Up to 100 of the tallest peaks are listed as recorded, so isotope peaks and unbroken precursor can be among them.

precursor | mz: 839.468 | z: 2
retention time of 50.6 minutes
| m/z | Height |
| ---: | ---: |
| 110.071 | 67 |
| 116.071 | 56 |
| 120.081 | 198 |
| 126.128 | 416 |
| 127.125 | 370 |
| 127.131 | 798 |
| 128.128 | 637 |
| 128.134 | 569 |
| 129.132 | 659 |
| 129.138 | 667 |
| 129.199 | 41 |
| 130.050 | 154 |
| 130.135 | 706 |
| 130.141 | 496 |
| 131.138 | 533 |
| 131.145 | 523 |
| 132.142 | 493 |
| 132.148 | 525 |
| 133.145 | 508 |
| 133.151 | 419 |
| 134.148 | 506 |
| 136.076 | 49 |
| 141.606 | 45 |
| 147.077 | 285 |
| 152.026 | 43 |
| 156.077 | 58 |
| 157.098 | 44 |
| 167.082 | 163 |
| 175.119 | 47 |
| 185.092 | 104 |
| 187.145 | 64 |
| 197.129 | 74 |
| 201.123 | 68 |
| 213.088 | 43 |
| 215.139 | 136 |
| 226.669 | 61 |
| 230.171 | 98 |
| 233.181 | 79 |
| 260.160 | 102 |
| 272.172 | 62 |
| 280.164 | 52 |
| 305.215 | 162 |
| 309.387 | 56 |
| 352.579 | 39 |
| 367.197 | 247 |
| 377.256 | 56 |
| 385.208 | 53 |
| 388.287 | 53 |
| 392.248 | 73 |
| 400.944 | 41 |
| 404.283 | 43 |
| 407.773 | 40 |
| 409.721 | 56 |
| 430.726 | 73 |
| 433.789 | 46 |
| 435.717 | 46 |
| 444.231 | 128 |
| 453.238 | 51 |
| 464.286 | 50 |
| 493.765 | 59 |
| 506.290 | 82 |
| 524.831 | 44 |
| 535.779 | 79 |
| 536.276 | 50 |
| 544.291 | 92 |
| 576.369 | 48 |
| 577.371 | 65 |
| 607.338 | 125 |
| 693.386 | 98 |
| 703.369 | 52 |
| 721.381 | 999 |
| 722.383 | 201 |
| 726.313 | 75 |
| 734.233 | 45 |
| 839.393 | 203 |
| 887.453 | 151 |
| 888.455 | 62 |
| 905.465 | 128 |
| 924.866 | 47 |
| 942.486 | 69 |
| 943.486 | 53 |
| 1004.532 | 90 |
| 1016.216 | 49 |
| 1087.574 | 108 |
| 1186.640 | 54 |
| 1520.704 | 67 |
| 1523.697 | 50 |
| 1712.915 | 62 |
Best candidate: [TMTpro]-SNTNPSVTVITIQ (99%)
Theoretical neutral mass: 1676.9270 Da; Intensity explained: 74%; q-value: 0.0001; Source protein: AP-1 complex subunit gamma-1 (AP1G1, O43747); Location: 724-736; Neutral mass: 1676.921 Da; Termini: one end was not made by the enzyme
Peaks accounted for:
mz,ion
147.077,y1+ +Q
260.160,y2+ +I
392.248,b1+ +[TMTpro]-S
506.290,b2+ +N
607.338,b3+ +T
721.381,b4+ +N
905.465,b6+ +PS
1004.532,b7+ +V
703.369,b4-H2O+
887.453,b6-H2O+
1087.574,b8-H2O+
1186.640,b9-H2O+
693.386,a4+
385.208,internal PSVT
305.215,whole tag
126.128,tag reporter
127.125,tag reporter
127.131,tag reporter
128.128,tag reporter
128.134,tag reporter
129.132,tag reporter
129.138,tag reporter
130.135,tag reporter
130.141,tag reporter
131.138,tag reporter
131.145,tag reporter
132.142,tag reporter
132.148,tag reporter
133.145,tag reporter
133.151,tag reporter
134.148,tag reporter
722.383,b4+ M+1
888.455,b6-H2O+ M+1

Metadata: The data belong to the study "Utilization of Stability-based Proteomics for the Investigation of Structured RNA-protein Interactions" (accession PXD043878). Organism: Homo sapiens. Conditions of this sample: strain: LNCaP; material: nuclear lysate. The peptides come from proteins digested with trypsin. The mass spectrometer used was Orbitrap Exploris 480, with HCD as the fragmentation method.